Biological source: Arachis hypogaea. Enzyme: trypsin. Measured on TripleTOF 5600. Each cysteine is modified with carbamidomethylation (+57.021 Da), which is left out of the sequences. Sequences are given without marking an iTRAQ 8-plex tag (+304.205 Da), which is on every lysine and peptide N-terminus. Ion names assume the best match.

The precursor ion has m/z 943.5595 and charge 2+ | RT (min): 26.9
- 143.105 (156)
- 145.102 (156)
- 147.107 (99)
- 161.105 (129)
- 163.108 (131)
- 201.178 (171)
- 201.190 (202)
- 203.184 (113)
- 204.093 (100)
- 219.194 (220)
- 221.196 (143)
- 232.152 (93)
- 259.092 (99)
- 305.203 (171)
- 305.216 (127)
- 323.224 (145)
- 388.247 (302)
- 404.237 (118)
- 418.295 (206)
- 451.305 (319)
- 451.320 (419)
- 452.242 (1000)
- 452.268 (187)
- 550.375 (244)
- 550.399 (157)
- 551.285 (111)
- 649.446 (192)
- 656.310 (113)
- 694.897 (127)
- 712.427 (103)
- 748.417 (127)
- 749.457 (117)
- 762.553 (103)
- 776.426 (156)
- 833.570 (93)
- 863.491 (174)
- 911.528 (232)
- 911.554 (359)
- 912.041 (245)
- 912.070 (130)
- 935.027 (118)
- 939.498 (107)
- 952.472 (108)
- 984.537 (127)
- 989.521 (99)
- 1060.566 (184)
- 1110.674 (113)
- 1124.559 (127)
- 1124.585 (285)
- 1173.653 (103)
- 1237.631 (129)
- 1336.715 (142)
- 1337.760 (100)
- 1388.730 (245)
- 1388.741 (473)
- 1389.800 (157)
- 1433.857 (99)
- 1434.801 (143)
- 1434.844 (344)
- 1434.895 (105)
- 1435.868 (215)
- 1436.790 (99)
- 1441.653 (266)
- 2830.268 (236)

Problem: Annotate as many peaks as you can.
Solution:
451.32  y1+ +K
550.38  y2+ +V
649.45  y3+ +V
762.55  y4+ +L
833.57  y5+ +A
1110.67  y7+ +YN
1434.84  y10+ +PNI
452.24  b1+ +M[+15.9949]
776.43  b4+ +PNI
939.50  b5+ +Y
1124.56  b7+ +NA
1237.63  b8+ +L
1336.72  b9+ +V
712.43  b4-CH4SO+
1060.57  b7-CH4SO+
1173.65  b8-CH4SO+
911.55  precursor-CH4SO++
935.03  precursor-NH3++

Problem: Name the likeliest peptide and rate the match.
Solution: M[+15.9949]PNIYNALVVK - 0.99

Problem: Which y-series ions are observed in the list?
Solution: y1, y2, y3, y4, y5, y7 and y10.

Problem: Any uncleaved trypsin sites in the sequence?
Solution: It has none.

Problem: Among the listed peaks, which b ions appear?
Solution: b1, b4, b5, b7, b8 and b9.

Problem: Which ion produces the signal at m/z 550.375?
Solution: The m/z 550.375 peak is y2+, meaning the last 2 residues (VK), charge 1+.